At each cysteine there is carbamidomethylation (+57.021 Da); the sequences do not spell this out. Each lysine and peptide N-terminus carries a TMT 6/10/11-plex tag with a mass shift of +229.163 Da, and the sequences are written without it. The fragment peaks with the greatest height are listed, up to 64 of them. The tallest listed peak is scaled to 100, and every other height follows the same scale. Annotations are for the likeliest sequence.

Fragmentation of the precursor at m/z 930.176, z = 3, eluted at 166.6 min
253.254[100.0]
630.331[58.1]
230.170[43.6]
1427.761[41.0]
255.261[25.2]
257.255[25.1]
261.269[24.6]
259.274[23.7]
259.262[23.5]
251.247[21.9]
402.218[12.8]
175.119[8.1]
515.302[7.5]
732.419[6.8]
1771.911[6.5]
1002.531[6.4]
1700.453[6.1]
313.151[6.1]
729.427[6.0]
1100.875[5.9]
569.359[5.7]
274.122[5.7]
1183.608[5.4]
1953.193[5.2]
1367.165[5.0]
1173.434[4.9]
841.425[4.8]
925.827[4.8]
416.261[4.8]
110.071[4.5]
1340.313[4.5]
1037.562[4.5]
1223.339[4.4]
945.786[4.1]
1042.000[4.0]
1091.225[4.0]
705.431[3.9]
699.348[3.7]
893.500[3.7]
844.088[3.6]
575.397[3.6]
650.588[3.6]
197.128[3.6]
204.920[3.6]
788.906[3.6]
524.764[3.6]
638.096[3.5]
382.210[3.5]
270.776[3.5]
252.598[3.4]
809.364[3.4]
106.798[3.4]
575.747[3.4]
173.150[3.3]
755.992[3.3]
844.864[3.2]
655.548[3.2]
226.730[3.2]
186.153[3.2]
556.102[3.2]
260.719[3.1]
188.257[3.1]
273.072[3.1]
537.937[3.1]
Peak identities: 175.119 y1 +R; 416.261 y3 +QI; 729.427 y6 +LAE; 1002.531 y8 +LC; 1427.761 y12; 402.218 b2 +GD; 515.302 b3 +L; 630.331 b4 +D; 841.425 b6 +PN; 313.151 PSQ internal; 569.359 PNK internal; 699.348 PSQILC internal; 732.419 PNKY internal; 230.170 tag ion
Rank 1: GDLDPNKYPSQILCLAEQIR (fairly confident)
Theoretical neutral mass: 2787.4995 Da
Matched intensity: 34%
Precursor neutral mass: 2787.506 Da

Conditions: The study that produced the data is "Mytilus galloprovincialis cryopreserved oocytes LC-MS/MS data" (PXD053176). This sample is of Mytilus galloprovincialis origin. Sample details: material: oocytes; multiplexed conditions: seawater control, DMSO 1.5 M, ethylene glycol 1.5 M, each cryoprotectant with flash freezing or monitored slow freezing; fraction: 6. The digesting enzyme was trypsin. The instrument used was LTQ Orbitrap Elite.